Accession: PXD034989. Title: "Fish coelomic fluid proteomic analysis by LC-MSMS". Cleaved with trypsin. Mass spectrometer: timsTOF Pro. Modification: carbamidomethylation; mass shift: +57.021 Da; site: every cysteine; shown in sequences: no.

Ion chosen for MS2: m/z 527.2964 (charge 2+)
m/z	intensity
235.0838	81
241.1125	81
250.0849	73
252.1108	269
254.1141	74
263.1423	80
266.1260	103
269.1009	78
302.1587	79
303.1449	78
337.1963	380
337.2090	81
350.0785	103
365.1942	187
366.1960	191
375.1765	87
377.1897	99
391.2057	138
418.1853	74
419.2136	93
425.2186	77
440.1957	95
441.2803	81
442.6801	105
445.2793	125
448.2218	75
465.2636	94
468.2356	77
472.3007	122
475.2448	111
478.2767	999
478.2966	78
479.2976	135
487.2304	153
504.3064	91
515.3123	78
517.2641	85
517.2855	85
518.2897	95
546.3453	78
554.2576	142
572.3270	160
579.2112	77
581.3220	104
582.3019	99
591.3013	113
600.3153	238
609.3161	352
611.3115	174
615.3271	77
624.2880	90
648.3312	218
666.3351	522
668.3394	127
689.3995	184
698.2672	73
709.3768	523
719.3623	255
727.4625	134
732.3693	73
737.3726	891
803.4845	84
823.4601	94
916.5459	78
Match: HGGIIMGAIGK, 99%
Modified residues: none | Error: -1.7 ppm | Precursor neutral mass: 1052.578 Da | Order not shown by the fragments: I9-K11
Fragment ions: 445.2793 -> y5, 689.3995 -> y7, 916.5459 -> y10, 252.1108 -> b3, 365.1942 -> b4, 478.2767 -> b5, 609.3161 -> b6, 666.3351 -> b7, 737.3726 -> b8, 591.3013 -> b6-H2O, 648.3312 -> b7-H2O, 719.3623 -> b8-H2O, 337.1963 -> a4, 581.3220 -> a6, 709.3768 -> a8, 518.2897 -> prec-H2O^2